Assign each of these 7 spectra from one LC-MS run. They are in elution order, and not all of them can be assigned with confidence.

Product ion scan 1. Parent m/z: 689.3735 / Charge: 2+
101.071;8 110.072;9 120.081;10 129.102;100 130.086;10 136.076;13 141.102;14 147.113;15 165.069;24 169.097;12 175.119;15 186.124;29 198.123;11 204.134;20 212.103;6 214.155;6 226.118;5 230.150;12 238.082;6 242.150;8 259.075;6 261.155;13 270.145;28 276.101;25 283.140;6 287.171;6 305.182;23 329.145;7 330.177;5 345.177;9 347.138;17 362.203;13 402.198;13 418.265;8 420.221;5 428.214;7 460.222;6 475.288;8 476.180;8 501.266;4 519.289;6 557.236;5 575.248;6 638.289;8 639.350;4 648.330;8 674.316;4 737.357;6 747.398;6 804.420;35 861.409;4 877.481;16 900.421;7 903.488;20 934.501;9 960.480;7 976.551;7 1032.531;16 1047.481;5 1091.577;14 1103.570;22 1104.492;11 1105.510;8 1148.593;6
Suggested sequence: TK[+57.0215]DVGATMVITGK [40%]; else [+57.0215]-TKDVGATMVITGK [35%]
Neutral mass: 1376.732 Da
Annotated peaks, assuming the first: 129.102 = y1-H2O; 130.086 = y1-NH3; 147.113 = y1; 186.124 = y2-H2O; 204.134 = y2; 270.145 = b2-NH3; 287.171 = b2; 305.182 = y3; 402.198 = b3; 418.265 = y4; 501.266 = b4; 861.409 = b8; 877.481 = y9; 960.480 = b9; 976.551 = y10; 1091.577 = y11

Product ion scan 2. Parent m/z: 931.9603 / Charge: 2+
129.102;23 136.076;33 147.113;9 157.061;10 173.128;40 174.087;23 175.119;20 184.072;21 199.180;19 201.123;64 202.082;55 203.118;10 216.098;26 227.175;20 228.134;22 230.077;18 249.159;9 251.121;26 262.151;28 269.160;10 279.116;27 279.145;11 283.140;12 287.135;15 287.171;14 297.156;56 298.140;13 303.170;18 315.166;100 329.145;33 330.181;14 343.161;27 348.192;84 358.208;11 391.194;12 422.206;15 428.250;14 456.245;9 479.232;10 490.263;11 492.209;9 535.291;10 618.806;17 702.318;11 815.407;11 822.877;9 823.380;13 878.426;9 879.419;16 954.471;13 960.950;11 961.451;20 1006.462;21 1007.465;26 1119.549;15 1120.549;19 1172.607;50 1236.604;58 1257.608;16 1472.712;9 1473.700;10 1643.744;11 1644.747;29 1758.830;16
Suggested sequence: TVFMFPGQGAQYIGM[+15.9949]AK with an M+1 precursor [99%]
Elemental formula: C85H128N20O23S2 | Neutral mass: 1861.906 Da (M+1 peak)
Annotated peaks: 129.102 = y1-H2O; 136.076 = immonium Y; 147.113 = y1; 173.128 = a2; 201.123 = b2; 283.140 = int PGQ; 330.181 = b3-H2O; 348.192 = b3; 358.208 = y4-CH4SO; 422.206 = y4; 479.232 = b4; 535.291 = y5; 618.806 = y12++; 822.877 = y15-NH3++; 823.380 = y15-NH3++ 13C; 954.471 = y9; 1172.607 = y12-CH4SO; 1236.604 = y12; 1644.747 = b15

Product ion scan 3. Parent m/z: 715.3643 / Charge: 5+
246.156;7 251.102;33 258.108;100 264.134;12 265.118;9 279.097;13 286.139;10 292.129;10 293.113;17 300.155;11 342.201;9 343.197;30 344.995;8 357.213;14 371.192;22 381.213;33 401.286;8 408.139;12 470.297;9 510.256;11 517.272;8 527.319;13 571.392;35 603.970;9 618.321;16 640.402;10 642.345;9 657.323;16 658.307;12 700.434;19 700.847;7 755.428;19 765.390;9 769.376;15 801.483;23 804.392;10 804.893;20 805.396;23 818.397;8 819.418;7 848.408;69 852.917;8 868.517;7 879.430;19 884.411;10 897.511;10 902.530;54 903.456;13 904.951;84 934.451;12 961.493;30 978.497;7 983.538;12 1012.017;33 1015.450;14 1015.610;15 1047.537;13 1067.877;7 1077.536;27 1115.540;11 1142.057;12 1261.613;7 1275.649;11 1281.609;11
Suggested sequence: AADILDKLGIDYEMTIISAHREPDVFFEYAK with an M+2 precursor [99%]
Elemental formula: C163H248N38O50S | Neutral mass: 3571.785 Da (M+2 peak)
Annotated peaks: 251.102 = int DY-CO; 258.108 = b3; 265.118 = int YE-CO; 279.097 = int DY; 286.139 = int GID; 293.113 = int YE; 300.155 = int ADI; 342.201 = int DIL; 343.197 = a4; 357.213 = int LDK; 371.192 = b4; 381.213 = y3; 408.139 = int DYE; 470.297 = int ILDK; 510.256 = y4; 657.323 = y5; 700.847 = y11++; 769.376 = y12++; 804.392 = y6; 804.893 = y13++; 805.396 = y13++ 13C; 819.418 = b22+++; 848.408 = y14++; 897.511 = b9; 903.456 = y7; 904.951 = y15++; 961.493 = y16++; 1012.017 = y17++; 1077.536 = y18++; 1115.540 = y9; 1142.057 = y19++

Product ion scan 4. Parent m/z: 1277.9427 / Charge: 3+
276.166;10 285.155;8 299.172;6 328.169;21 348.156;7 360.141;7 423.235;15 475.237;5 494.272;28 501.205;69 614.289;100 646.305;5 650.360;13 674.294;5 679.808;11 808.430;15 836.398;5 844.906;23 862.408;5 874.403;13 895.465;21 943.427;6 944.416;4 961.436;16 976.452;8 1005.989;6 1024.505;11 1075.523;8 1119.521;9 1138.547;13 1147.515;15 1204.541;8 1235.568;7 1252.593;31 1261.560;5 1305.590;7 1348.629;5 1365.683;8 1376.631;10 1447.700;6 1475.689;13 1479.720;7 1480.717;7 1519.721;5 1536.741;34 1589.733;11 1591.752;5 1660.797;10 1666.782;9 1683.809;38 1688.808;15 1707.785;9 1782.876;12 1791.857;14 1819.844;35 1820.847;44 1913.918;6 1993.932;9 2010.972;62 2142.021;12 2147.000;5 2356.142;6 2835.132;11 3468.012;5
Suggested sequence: RDNDIPYSWGTAVNVMPMVFGNLNNESGTGVAFTR with an M+2 precursor [99%]
Elemental formula: C167H253N47O53S2 | Neutral mass: 3830.806 Da (M+2 peak)
Annotated peaks: 276.166 = y2; 285.155 = int AVN; 328.169 = int VMP; 348.156 = int PYS; 360.141 = int MPM; 423.235 = y3; 475.237 = int PMVF; 494.272 = y4; 501.205 = b4; 614.289 = b5; 646.305 = int PMVFGN; 650.360 = y6; 679.808 = b12-H2O++; 808.430 = y8; 836.398 = b15-NH3++; 844.906 = b15++; 874.403 = b7; 895.465 = y9; 943.427 = b8-H2O; 944.416 = b8-NH3; 961.436 = b8; 1005.989 = y19++; 1024.505 = y10; 1119.521 = a9; 1138.547 = y11; 1147.515 = b9; 1204.541 = b10; 1235.568 = y12-NH3; 1252.593 = y12; 1305.590 = b11; 1348.629 = a12; 1365.683 = y13; 1376.631 = b12; 1447.700 = a13; 1475.689 = b13; 1479.720 = y14; 1480.717 = y14 13C; 1519.721 = y15-NH3; 1536.741 = y15; 1589.733 = b14; 1660.797 = a15; 1666.782 = y16-NH3; 1683.809 = y16; 1688.808 = b15; 1782.876 = y17; 1791.857 = a16; 1819.844 = b16; 1820.847 = b16 13C; 1913.918 = y18; 1993.932 = y19-NH3; 2010.972 = y19; 2142.021 = y20; 2147.000 = b19

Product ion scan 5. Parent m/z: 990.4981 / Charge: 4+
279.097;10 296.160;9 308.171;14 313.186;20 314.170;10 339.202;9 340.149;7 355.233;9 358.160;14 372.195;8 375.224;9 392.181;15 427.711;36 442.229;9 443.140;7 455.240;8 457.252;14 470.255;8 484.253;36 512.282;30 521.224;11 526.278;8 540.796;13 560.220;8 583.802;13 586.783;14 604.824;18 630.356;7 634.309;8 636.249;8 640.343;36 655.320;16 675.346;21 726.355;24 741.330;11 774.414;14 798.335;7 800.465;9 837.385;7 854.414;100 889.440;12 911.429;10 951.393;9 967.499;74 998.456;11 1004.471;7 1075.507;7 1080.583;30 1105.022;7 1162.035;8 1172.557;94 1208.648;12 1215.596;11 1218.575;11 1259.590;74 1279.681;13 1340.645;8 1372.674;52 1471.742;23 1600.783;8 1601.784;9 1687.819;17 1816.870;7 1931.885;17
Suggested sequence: IGHFAEAQILQALEIDYIDESEVLSPADDVYHIDK with an M+2 precursor [99%]
Elemental formula: C178H270N42O60 | Neutral mass: 3957.963 Da (M+2 peak)
Annotated peaks: 279.097 = int DY; 296.160 = int ALE-H2O; 308.171 = b3; 313.186 = int AQI; 314.170 = int ALE; 340.149 = int EID-H2O; 355.233 = int QIL; 358.160 = int EID; 375.224 = y3; 392.181 = int IDY; 427.711 = b8++; 442.229 = int EAQI; 455.240 = b4; 484.253 = b9++; 512.282 = y4; 521.224 = int EIDY; 526.278 = b5; 540.796 = b10++; 586.783 = y10++; 604.824 = b11++; 640.343 = b12++; 655.320 = b6; 675.346 = y5; 726.355 = b7; 774.414 = y6; 837.385 = b8-NH3; 854.414 = b8; 889.440 = y7; 967.499 = b9; 1004.471 = y8; 1075.507 = y9; 1080.583 = b10; 1162.035 = y20++; 1172.557 = y10; 1208.648 = b11; 1218.575 = y21++; 1259.590 = y11; 1279.681 = b12; 1372.674 = y12; 1471.742 = y13; 1600.783 = y14; 1601.784 = y14 13C; 1687.819 = y15; 1816.870 = y16; 1931.885 = y17

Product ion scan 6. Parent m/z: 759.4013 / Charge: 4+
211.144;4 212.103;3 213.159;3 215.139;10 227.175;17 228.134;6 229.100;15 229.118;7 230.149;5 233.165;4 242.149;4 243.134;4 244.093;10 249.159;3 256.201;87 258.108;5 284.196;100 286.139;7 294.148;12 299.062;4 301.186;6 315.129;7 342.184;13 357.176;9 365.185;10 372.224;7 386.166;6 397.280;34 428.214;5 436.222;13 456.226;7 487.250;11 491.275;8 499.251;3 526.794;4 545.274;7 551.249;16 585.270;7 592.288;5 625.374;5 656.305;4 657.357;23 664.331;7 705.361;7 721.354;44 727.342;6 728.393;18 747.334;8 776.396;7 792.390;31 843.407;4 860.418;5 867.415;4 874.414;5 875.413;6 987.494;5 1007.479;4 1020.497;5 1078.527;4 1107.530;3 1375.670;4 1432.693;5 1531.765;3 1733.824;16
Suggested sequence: [+57.0215]-ILIPMINEAAFIKMEGVSDIAGIDAAM[+15.9949]K [40%]
Neutral mass: 3033.576 Da
Annotated peaks: 211.144 = int IP; 227.175 = int LI; 228.134 = int IN; 229.100 = int PM; 229.118 = int DI; 230.149 = y2-CH4SO; 242.149 = int IAG; 244.093 = int NE; 256.201 = a2; 258.108 = int DAA; 284.196 = b2; 286.139 = int EGV; 294.148 = y2; 301.186 = y3-CH4SO; 315.129 = int NEA; 342.184 = int IPM; 357.176 = int INE; 365.185 = y3; 372.224 = y4-CH4SO; 386.166 = int NEAA; 397.280 = b3; 428.214 = int INEA; 436.222 = y4; 456.226 = int PMIN; 487.250 = y5-CH4SO; 551.249 = y5; 585.270 = int PMINE; 625.374 = b5; 656.305 = int PMINEA; 657.357 = y7-CH4SO; 664.331 = y6; 721.354 = y7; 728.393 = y8-CH4SO; 792.390 = y8; 1020.497 = y10; 1107.530 = y11

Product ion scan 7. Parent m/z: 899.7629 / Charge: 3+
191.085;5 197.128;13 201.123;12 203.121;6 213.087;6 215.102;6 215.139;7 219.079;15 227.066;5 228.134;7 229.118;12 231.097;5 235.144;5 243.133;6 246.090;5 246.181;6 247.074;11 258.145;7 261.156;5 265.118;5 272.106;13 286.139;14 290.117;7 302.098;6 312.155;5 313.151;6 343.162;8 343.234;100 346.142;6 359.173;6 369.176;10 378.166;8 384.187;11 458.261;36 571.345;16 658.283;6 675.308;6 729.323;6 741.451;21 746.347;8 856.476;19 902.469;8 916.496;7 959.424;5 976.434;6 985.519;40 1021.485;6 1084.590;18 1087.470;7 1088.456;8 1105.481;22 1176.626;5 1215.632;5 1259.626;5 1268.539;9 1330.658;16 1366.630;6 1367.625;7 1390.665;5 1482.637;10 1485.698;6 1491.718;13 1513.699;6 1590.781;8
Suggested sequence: DGIGFNAATEEYVDMVEN[+0.9840]GILDPVK [99%]
Elemental formula: C118H181N27O43S | Neutral mass: 2696.267 Da
Annotated peaks: 197.128 = int PV; 201.123 = int VE-CO; 213.087 = int DP; 215.102 = int VD; 219.079 = int DM-CO; 228.134 = int GIG; 229.118 = int VE; 231.097 = int TE; 246.181 = y2; 247.074 = int DM; 258.145 = a3; 286.139 = b3; 302.098 = int EN[+0.9840]G; 312.155 = int DPV; 343.162 = b4; 343.234 = y3; 346.142 = int VDM; 378.166 = int YVD; 458.261 = y4; 571.345 = y5; 658.283 = b7-NH3; 675.308 = b7; 729.323 = b8-NH3; 741.451 = y7; 746.347 = b8; 856.476 = y8; 976.434 = b10; 985.519 = y9; 1084.590 = y10; 1087.470 = b11-H2O; 1088.456 = b11-NH3; 1105.481 = b11; 1215.632 = y11; 1268.539 = b12; 1330.658 = y12; 1367.625 = b13; 1482.637 = b14

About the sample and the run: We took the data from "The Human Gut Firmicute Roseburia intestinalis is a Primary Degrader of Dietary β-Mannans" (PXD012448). The material is from Roseburia intestinalis L1-82. Sample conditions: strain: L1-82; genome: PRJNA30005; medium: YCFA with 0.5% glucose; time: mid-exponential phase. Peptides were generated by digestion with trypsin. The instrument was Q Exactive, and the fragmentation method was HCD.